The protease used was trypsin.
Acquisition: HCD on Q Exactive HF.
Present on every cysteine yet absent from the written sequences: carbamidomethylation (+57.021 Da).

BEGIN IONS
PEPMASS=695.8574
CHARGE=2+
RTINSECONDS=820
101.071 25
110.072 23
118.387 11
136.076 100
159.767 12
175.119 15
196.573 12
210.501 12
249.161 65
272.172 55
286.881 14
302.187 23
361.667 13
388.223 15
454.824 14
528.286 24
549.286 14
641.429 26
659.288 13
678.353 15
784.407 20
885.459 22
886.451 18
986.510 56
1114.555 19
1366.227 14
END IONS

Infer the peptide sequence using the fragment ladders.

The precursor ion (m/z 695.8574, charge 2+) has a neutral mass of 1389.700 Da.

y series, read from the C-terminus, beginning at water plus a proton (19.018):
y1 175.119: +156.101 = R
y2 272.172: +97.053 = P
y4 528.286: +256.114 = a mass that would fit Q + Q
y6 784.407: +256.121 = a mass that would fit Q + Q
y7 885.459: +101.052 = T
y8 986.510: +101.051 = T
y9 1114.555: +128.045 = Q
Last y -> MH+ (whole peptide): 276.15 = a gap that may be L/I + Y (this step gives no order)

Partial sequence: <276.15>QTT<256.121><256.114>PR.

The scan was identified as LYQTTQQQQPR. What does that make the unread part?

LY accounts for the 276.15 gap (calc. 276.147).
QQ accounts for the 256.121 gap (calc. 256.117).
QQ accounts for the 256.114 gap (calc. 256.117).
Total: 1389.700 Da calculated, 1389.700 Da from the precursor.

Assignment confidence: confident
Matched peaks: 101.071 = immonium Q, 136.076 = immonium Y, 175.119 = y1, 249.161 = a2, 272.172 = y2, 528.286 = y4, 784.407 = y6, 885.459 = y7, 986.510 = y8, 1114.555 = y9